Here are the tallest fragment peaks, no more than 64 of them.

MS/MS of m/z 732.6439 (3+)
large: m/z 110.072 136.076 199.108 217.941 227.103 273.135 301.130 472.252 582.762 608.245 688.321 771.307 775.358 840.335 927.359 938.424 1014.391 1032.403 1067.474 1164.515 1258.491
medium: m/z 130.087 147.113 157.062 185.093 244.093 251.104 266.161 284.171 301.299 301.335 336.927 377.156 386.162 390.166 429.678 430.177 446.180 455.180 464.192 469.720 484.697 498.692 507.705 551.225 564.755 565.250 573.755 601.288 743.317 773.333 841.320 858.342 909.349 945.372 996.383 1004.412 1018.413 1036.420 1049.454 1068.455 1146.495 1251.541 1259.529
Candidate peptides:
1. HYYSGYSSSPEYSSESTHK - firm, 99%
Modifications: none
Error: +0.9 ppm
Matched intensity: 83%
Bond coverage: 16 of 18
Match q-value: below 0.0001
Observed mass: 2194.910 Da
Order not shown by the fragments: H1-Y2, S16-T17
Interpreted peaks: 136.076 Y immonium | 582.762 y10²⁺ | 1164.515 y10 | 775.358 y7 | 938.424 y8 | 227.103 internal-PE | 608.245 b5 | 771.307 b6 | 110.072 H immonium | 1014.391 b9-H2O | 301.130 b2 | 199.108 internal-PE-CO | 1067.474 y9 | 927.359 b8-H2O | 1032.403 b9 | 688.321 y6 | 840.335 b7-H2O | 273.135 a2 | 472.252 y4 | 1258.491 b11 | 464.192 b3 | 858.342 b7 | 945.372 b8 | 446.180 b3-H2O | 284.171 y2 | 390.166 internal-PEY | 1049.454 y9-H2O | 1146.495 y10-H2O | 1004.412 a9 | 573.755 y10-H2O²⁺ | 1251.541 y11 | 185.093 internal-SP | 743.317 a6 | 507.705 b9-H2O²⁺ | 266.161 y2-H2O | 601.288 y5 | 147.113 y1 | 386.162 b6²⁺ | 251.104 internal-YS | 430.177 b7²⁺ M+1 | 429.678 b7²⁺ | 551.225 b4 | 469.720 y8²⁺ | 377.156 b6-H2O²⁺ | 130.087 y1-NH3

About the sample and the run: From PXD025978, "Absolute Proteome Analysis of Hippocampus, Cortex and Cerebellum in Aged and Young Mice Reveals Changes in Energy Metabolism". The sample material stems from Mus musculus. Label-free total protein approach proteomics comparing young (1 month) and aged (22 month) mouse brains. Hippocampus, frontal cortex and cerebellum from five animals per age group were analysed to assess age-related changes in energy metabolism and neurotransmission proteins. The sample: strain: C57BL/10J; extract: SDS lysate, MED FASP LysC and trypsin digest. The digesting enzyme was trypsin. The measurements used Q Exactive HF as the mass spectrometer and HCD for fragmentation.